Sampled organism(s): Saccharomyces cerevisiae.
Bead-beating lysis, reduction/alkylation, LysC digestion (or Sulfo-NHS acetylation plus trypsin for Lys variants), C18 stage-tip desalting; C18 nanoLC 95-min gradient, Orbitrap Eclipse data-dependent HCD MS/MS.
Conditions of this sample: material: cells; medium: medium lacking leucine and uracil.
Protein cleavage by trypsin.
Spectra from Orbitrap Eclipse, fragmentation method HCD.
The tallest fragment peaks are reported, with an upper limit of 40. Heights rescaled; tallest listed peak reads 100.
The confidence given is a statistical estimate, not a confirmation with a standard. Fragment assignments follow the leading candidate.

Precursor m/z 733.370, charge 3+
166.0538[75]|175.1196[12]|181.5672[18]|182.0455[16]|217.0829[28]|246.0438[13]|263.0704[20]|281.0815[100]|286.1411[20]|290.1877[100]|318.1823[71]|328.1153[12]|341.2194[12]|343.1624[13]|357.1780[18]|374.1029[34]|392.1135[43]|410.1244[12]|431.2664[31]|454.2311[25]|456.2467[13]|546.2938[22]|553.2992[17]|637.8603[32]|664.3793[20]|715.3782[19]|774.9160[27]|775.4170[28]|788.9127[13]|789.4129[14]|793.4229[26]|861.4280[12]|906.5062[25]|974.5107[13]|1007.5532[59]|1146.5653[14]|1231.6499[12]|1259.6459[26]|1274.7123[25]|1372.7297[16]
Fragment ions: 166.05 = y1+ +M[+15.9949], 281.08 = y2+ +D, 410.12 = y3+ +E, 318.18 = b2+ +K[+42.0106]F, 431.27 = b3+ +L, 546.29 = b4+ +D, 1372.73 = b11+, 715.38 = b12++ +G, 788.91 = b13++ +F, 217.08 = y2-CH4SO+, 263.07 = y2-H2O+, 392.11 = y3-H2O+, 290.19 = a2+, 286.14 = int LDG, 789.41 = b13++ M+1
Proposed sequence: K[+42.0106]FLDGIYVSHK[+42.0106]GFIVEDM[+15.9949] (0.90)
Modifications: acetylation on K1, acetylation on K11 and oxidation on M18 | Chemical formula: C102H152N22O30S | Calculated mass: 2197.0765 Da | Share of listed intensity explained: 53% | Backbone bonds with an ion: 9 of 17 | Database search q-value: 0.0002 | Stretches of unproven order: K1-F2, G5-K11, I14-V15